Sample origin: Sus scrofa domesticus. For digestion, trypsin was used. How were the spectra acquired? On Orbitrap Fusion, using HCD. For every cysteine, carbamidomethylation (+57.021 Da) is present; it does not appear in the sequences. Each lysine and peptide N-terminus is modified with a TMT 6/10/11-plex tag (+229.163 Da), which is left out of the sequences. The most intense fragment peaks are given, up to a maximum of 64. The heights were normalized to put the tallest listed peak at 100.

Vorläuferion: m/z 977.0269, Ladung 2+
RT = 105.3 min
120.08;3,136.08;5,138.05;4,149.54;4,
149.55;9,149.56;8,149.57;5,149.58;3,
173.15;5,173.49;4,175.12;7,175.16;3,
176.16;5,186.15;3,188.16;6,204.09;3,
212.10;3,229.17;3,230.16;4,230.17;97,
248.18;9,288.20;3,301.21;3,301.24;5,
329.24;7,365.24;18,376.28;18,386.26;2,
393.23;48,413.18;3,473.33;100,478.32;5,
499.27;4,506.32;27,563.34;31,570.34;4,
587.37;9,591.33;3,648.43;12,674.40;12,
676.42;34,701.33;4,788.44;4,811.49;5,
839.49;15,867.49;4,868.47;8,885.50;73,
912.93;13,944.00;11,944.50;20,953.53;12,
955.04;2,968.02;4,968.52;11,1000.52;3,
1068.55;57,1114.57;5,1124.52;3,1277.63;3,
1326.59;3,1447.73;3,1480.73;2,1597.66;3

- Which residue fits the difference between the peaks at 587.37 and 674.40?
  Subtraction gives 87.03, which matches the residue mass of serine (S) (87.03).

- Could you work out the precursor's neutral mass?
  First m/z − 1.00728, then × 2: 1952.039 Da.

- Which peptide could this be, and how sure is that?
  YLGLYNDPNSNPK
Confidence in the match: very strong, 99%

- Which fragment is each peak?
  136.08 is Imm-Y; 212.10 is int(PN); 230.17 is tag ion; 365.24 is a1; 376.28 is y1; 393.23 is b1; 413.18 is int(PNSN); 473.33 is y2; 478.32 is a2; 506.32 is b2; 563.34 is b3; 570.34 is y3-NH3; 587.37 is y3; 648.43 is a4; 674.40 is y4; 676.42 is b4; 788.44 is y5; 811.49 is a5; 839.49 is b5; 867.49 is y6-H2O; 868.47 is y6-NH3; 885.50 is y6; 953.53 is b6; 968.02 is prec-H2O++; 968.52 is prec-NH3++; 1000.52 is y7; 1068.55 is b7; 1114.57 is y8; 1277.63 is y9; 1447.73 is y11; 1480.73 is b11

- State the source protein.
  Solute carrier family 25 member 12 (SLC25A12, A0A8D1PGY1), residues 85 to 97.

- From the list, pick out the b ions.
  b1, b2, b3, b4, b5, b6, b7 and b11.

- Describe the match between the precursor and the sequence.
  The calculated m/z equals 977.0277; accordingly, the error equals -0.9 ppm.

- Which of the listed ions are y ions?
  y1, y2, y3, y4, y5, y6, y7, y8, y9 and y11.